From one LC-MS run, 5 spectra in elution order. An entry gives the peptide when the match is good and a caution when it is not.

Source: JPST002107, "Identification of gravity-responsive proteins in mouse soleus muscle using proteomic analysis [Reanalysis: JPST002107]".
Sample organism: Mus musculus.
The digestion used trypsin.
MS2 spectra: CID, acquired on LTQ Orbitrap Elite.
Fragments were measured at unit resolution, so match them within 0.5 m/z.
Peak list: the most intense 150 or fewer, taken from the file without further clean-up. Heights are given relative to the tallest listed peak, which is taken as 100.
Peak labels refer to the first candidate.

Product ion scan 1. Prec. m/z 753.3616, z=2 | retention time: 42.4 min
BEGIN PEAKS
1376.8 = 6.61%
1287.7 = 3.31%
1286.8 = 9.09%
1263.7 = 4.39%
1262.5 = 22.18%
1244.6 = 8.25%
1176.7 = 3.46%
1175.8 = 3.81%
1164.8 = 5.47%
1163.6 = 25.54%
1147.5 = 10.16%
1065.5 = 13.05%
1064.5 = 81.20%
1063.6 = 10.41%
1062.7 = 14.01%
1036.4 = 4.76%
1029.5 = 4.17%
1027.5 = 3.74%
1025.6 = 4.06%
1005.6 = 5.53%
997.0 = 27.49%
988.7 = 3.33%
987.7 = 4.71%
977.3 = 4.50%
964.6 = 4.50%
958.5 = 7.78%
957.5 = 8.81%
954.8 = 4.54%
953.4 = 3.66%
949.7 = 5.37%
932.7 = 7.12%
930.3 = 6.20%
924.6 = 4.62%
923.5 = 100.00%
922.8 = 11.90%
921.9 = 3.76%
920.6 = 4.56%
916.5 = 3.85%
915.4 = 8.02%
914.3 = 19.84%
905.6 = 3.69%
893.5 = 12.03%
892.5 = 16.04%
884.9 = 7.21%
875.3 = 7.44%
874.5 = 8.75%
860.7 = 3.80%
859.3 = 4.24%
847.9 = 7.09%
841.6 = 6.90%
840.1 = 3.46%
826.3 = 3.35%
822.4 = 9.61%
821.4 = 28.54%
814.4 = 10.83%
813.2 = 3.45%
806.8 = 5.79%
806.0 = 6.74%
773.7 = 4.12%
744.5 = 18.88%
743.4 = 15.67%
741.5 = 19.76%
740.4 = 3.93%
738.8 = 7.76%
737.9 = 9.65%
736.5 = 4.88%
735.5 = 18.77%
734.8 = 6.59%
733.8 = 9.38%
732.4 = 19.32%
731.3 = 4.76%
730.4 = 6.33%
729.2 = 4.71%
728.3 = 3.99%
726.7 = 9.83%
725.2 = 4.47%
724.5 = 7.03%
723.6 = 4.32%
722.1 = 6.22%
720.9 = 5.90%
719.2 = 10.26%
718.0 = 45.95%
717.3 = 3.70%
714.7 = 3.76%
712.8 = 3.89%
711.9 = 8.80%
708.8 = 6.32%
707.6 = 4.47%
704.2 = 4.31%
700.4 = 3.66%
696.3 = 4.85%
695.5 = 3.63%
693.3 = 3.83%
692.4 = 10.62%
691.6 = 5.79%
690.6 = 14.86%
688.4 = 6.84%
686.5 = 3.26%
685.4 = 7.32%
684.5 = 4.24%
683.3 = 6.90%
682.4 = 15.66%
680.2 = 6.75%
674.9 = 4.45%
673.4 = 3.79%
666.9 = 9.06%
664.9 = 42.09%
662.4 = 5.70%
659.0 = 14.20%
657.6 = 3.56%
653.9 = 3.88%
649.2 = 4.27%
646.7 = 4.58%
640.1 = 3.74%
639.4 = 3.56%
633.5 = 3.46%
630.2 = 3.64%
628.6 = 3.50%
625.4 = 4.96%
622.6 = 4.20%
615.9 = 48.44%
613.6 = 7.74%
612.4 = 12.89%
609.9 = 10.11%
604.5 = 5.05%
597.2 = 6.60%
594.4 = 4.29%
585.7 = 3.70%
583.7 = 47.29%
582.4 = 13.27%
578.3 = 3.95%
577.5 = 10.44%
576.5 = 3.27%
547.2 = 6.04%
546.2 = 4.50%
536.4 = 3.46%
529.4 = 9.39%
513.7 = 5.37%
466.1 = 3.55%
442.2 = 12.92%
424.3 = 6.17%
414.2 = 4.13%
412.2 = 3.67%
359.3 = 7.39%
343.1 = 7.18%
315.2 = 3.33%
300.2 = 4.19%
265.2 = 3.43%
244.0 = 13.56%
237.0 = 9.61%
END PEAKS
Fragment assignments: 244.0 -> y2 | 359.3 -> y3 | 529.4 -> y5 | 692.4 -> y6 | 821.4 -> y7 | 1064.5 -> y9 | 1163.6 -> y10 | 582.4 -> y10++ | 682.4 -> y12++ | 718.0 -> y13++ | 343.1 -> b4 | 442.2 -> b5 | 814.4 -> b8 | 1147.5 -> b11 | 1262.5 -> b12 | 424.3 -> b5-H2O | 1244.6 -> b12-H2O | 315.2 -> a4 | 744.5 -> p-H2O++ | 693.3 -> y6 13C | 822.4 -> y7 13C | 1065.5 -> y9 13C
Peptide: AAAEVN(deam)QEYGLDPK
Chance of being right: 90%
Lower-ranked matches: AAAEVNQ(deam)EYGLDPK 10%
The doubt is over which residue is modified.
Calculated monoisotopic mass: 1504.7046 Da
Matched intensity: 26%
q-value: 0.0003
Observed mass: 1504.709 Da
Residues whose order the peaks leave open: A3-E4, N6-Q7, G10-L11, P13-K14

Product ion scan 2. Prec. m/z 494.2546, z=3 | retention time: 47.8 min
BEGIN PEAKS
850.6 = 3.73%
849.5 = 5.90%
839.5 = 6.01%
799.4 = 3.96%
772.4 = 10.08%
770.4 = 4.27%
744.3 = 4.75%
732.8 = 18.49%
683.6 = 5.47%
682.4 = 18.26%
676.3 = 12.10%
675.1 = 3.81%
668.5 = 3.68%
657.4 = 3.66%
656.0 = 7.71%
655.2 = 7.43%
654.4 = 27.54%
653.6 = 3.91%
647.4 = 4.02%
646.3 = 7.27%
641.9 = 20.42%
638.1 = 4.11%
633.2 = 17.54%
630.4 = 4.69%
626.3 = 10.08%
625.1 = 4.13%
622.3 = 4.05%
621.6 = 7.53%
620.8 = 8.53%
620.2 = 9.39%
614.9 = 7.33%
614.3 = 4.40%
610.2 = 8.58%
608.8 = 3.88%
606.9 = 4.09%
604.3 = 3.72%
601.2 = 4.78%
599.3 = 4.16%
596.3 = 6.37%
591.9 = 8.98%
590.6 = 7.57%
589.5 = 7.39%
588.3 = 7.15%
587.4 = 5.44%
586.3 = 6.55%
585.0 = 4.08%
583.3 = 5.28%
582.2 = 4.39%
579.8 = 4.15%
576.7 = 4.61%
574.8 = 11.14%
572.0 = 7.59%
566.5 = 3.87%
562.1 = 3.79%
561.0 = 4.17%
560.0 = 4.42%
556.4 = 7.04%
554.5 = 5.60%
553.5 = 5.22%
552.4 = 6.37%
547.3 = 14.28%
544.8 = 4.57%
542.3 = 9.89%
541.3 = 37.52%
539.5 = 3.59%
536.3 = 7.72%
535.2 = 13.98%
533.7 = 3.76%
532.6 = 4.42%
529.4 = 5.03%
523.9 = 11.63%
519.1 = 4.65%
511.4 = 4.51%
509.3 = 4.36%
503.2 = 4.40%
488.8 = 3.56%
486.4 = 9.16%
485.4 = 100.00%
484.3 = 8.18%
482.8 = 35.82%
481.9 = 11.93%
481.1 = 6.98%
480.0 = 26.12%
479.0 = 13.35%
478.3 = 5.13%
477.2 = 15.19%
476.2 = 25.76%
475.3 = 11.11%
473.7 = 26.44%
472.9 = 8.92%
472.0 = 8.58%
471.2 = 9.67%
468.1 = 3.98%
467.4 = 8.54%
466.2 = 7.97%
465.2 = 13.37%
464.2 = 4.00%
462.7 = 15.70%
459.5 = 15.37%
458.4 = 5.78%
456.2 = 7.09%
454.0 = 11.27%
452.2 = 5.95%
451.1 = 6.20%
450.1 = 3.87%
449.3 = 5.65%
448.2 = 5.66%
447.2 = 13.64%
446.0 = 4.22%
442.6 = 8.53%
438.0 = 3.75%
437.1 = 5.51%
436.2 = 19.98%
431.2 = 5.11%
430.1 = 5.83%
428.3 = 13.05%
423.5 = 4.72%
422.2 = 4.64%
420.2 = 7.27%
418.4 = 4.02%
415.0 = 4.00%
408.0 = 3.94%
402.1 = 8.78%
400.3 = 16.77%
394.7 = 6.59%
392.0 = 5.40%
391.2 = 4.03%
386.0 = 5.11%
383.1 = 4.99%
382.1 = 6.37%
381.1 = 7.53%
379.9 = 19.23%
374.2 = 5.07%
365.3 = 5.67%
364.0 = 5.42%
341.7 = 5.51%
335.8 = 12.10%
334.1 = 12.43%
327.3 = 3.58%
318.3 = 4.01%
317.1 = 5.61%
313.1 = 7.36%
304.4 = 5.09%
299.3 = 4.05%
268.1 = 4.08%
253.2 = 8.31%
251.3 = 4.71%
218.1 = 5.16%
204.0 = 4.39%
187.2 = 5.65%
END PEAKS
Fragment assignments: 436.2 -> y3 | 535.2 -> y4 | 682.4 -> y5 | 591.9 -> y9++ | 299.3 -> b2 | 428.3 -> b3 | 335.8 -> b5++ | 799.4 -> b6 | 473.7 -> b7++ | 400.3 -> b6++ or a3 | 437.1 -> y3 13C | 683.6 -> y5 13C
Peptide: (cam)-LKENQEFVNFR
Chance of being right: 30%
Lower-ranked matches: nothing close
Observed mass: 1479.742 Da

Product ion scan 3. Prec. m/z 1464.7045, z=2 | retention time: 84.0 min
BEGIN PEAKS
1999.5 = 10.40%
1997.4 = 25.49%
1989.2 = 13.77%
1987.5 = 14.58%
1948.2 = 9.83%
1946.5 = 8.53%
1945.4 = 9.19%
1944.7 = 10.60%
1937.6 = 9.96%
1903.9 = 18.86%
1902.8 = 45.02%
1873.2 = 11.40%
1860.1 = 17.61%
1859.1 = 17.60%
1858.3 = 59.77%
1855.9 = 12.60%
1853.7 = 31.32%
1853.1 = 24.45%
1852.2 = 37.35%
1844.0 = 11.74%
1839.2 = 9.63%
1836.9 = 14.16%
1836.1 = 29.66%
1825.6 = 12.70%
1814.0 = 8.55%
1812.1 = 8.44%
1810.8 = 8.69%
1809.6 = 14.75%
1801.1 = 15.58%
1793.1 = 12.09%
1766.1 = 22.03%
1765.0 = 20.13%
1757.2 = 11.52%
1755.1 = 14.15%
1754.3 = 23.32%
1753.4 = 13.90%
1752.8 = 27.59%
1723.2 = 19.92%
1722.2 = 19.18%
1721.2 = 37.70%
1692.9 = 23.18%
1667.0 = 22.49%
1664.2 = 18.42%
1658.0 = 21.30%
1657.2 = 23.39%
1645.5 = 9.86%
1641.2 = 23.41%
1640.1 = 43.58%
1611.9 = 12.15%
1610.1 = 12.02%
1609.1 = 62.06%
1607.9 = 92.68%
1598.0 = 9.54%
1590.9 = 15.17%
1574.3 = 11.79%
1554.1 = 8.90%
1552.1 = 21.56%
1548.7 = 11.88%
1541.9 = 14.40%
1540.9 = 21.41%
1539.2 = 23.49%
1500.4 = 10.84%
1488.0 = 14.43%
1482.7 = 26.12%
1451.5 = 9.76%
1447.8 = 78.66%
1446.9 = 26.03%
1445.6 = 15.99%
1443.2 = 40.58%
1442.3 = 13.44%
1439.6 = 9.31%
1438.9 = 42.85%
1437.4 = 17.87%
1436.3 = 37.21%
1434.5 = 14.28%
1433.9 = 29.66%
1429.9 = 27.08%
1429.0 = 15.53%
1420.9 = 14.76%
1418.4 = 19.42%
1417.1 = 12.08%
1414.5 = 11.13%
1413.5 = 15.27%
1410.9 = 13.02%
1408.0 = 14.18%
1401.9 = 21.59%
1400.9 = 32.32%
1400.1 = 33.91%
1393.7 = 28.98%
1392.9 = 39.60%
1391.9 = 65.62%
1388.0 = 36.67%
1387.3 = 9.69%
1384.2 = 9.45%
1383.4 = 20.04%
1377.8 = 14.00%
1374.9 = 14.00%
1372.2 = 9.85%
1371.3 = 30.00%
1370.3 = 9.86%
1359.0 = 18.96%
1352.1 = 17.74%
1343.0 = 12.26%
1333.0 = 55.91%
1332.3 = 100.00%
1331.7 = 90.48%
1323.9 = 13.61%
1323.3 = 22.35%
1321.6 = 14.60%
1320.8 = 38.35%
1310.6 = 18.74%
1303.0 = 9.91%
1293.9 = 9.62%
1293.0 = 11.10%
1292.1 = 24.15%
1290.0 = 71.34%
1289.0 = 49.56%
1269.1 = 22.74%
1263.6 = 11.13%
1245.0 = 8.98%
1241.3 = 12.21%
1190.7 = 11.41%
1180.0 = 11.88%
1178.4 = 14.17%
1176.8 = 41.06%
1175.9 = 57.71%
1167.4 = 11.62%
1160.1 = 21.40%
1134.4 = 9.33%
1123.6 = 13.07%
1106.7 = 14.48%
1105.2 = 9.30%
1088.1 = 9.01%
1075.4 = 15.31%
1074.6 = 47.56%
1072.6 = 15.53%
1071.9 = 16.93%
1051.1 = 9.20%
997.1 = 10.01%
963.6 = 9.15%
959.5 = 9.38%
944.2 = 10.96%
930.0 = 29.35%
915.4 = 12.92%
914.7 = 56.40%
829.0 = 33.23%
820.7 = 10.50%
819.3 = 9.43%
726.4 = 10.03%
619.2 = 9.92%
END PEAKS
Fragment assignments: 914.7 -> y9 | 1074.6 -> y10 | 1175.9 -> y11 | 1289.0 -> y12 | 1388.0 -> y13 | 1607.9 -> y15 | 1721.2 -> y16 | 1858.3 -> y17 | 1320.8 -> b11 | 1377.8 -> b12 | 1540.9 -> b13 | 1640.1 -> b14 | 1190.7 -> b10-NH3 | 1836.1 -> b16-H2O | 1075.4 -> y10 13C | 1176.8 -> y11 13C | 1541.9 -> b13 13C | 1641.2 -> b14 13C | 1722.2 -> y16 13C | 1836.9 -> b16-H2O 13C | 1859.1 -> y17 13C
Peptide: AGHPFMWNEHLGYVLTC(cam)PSNLGTGLR selected as M+1
Chance of being right: 85%
Lower-ranked matches: nothing close
Calculated monoisotopic mass: 2926.4007 Da
Matched intensity: 22%
Observed mass: 2927.394 Da (M+1 peak)
Residues whose order the peaks leave open: A1-E9, P18-R26

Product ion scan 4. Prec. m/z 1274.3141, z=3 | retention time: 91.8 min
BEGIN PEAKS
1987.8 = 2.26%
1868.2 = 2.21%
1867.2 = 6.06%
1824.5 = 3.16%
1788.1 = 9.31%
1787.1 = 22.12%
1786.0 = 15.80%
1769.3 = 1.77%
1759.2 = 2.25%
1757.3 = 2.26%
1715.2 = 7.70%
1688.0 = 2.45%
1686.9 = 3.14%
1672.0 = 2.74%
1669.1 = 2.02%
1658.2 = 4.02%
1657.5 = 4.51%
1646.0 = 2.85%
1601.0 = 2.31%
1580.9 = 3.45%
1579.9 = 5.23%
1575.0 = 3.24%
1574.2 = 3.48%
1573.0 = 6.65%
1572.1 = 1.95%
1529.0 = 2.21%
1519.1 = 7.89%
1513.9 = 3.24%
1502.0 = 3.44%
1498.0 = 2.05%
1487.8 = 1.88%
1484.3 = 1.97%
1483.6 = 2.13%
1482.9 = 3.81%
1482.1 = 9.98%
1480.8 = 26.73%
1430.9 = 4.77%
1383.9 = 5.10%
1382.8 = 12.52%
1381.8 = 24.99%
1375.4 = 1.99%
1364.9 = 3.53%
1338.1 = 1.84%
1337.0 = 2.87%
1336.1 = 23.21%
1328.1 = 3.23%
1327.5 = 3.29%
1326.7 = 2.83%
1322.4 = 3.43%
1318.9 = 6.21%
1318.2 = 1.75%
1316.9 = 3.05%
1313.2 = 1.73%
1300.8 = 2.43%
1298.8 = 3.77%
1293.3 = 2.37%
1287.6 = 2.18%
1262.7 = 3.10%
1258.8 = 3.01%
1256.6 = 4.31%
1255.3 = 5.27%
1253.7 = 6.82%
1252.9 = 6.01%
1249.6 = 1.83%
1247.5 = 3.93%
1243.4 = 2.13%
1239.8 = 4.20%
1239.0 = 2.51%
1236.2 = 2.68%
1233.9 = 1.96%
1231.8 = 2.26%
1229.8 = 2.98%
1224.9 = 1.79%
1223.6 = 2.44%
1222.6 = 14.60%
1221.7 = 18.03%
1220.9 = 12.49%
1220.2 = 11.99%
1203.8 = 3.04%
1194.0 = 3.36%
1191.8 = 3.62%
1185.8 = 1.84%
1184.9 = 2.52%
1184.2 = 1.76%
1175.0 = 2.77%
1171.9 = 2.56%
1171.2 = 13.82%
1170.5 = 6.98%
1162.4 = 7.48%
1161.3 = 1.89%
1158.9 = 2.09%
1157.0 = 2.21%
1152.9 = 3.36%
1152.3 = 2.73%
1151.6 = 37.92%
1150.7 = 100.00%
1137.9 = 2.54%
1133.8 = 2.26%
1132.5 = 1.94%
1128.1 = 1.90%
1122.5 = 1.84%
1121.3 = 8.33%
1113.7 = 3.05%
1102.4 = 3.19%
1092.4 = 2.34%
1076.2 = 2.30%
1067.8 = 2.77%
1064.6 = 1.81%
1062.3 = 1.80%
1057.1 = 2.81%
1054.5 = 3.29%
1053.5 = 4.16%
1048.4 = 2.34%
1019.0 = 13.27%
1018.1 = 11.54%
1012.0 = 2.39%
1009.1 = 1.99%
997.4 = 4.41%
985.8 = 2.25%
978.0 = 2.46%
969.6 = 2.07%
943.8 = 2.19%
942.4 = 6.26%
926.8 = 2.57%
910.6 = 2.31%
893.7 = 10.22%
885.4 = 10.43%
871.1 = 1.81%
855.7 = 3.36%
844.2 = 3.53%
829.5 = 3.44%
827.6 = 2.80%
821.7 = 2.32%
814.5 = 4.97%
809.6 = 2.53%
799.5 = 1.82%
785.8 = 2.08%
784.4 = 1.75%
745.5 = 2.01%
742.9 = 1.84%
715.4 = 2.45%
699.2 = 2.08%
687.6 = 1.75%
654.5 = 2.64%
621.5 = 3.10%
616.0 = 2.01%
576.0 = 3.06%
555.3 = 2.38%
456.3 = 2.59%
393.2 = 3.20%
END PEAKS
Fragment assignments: 393.2 -> y3 | 621.5 -> y5 | 1150.7 -> y10 | 1221.7 -> y11 | 1381.8 -> y12 | 1480.8 -> y13 | 1579.9 -> y14 | 1018.1 -> y19++ | 829.5 -> b7 | 1203.8 -> b10 | 1316.9 -> b11 | 1430.9 -> b12 | 1502.0 -> b13 | 1573.0 -> b14 | 1787.1 -> b16 | 1171.2 -> b22++ | 1220.9 -> b23++ | 1336.1 -> b25++ | 1601.0 -> b30++ | 1657.5 -> b31++ | 1298.8 -> b11-H2O | 1151.6 -> y10 13C | 1222.6 -> y11 13C | 1382.8 -> y12 13C | 1574.2 -> b14 13C | 1580.9 -> y14 13C | 1788.1 -> b16 13C
Peptide: KKC(cam)LGELIC(cam)TLNAAN(deam)VPAGTEVVC(cam)APPTAYIDFAR
Chance of being right: 50%
Lower-ranked matches: KKC(cam)LGELIC(cam)TLNAANVPAGTEVVC(cam)APPTAYIDFAR selected as M+1 30%; KKC(cam)LGELIC(cam)TLN(deam)AANVPAGTEVVC(cam)APPTAYIDFAR 15%
Observed mass: 3819.920 Da

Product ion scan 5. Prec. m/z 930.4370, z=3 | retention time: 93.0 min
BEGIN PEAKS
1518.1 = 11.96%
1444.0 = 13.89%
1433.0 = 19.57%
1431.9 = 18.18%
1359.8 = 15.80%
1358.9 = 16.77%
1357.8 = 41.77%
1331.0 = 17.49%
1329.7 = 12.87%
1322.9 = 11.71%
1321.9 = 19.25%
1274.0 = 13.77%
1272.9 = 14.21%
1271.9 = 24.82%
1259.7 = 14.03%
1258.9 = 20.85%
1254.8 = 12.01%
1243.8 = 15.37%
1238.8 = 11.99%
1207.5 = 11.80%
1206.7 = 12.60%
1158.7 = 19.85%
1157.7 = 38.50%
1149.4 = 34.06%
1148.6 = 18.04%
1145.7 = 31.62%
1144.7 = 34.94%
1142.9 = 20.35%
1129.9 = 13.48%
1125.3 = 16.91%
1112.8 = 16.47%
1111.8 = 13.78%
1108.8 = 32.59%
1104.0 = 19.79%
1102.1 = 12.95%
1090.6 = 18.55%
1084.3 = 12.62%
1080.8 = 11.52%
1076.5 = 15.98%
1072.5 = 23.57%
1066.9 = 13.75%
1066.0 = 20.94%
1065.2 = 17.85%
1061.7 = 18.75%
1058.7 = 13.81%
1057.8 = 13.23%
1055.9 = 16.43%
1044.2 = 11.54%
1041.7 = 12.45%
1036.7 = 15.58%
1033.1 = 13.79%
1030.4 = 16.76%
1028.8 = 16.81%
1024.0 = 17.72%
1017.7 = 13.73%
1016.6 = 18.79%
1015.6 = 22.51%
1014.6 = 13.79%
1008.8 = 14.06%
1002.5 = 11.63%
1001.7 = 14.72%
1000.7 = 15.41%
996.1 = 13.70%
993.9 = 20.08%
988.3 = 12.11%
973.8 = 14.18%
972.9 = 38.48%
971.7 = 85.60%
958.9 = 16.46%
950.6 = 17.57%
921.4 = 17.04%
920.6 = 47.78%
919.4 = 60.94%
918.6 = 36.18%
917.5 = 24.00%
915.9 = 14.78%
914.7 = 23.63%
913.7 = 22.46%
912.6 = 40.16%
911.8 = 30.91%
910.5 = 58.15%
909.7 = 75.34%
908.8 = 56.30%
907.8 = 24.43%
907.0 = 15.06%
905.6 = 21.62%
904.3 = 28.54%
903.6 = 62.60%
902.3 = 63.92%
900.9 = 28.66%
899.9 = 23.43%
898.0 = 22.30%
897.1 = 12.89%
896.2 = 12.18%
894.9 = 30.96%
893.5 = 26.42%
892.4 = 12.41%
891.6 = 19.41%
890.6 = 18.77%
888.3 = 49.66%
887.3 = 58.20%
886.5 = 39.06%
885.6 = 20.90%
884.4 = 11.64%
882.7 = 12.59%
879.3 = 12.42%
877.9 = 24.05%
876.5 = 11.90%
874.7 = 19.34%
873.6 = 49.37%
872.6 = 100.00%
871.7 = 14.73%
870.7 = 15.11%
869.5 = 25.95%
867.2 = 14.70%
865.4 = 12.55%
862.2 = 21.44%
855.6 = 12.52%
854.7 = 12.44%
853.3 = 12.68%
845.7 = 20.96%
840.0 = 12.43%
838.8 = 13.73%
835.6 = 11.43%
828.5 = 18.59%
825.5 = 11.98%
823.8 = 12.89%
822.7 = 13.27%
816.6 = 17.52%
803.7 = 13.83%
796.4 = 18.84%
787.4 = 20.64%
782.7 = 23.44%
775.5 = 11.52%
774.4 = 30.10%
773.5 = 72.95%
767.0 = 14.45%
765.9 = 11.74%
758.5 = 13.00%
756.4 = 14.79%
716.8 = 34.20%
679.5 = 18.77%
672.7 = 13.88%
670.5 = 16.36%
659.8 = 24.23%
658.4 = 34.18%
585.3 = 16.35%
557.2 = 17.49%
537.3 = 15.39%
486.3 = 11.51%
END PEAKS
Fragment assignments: 658.4 -> y5 | 773.5 -> y6 | 872.6 -> y7 | 971.7 -> y8 | 1157.7 -> y9 | 716.8 -> y11++ | 887.3 -> y14++ | 787.4 -> b7 | 1015.6 -> b9 | 1144.7 -> b10 | 1357.8 -> b12 | 679.5 -> b12++ | 816.6 -> b14++ | 909.7 -> b15++ | 1008.8 -> b17++ | 1321.9 -> b22++ | 756.4 -> y6-NH3 | 486.3 -> b4 or y8++ | 774.4 -> y6 13C | 873.6 -> y7 13C | 972.9 -> y8 13C | 1145.7 -> b10 13C | 1158.7 -> y9 13C | 1358.9 -> b12 13C
Peptide: SRLEVSDDLENVC(cam)NWVVDTC(cam)LHK selected as M+1
Chance of being right: 85%
Lower-ranked matches: SRLEVSDDLENVC(cam)N(deam)WVVDTC(cam)LHK 5%
A deamidated peptide is hard to tell from a heavier isotope of the unmodified one.
Calculated monoisotopic mass: 2787.2956 Da
Matched intensity: 27%
Observed mass: 2788.289 Da (M+1 peak)
Residues whose order the peaks leave open: S1-D7, D8-L9, N11-V12, C13-N14, T19-H22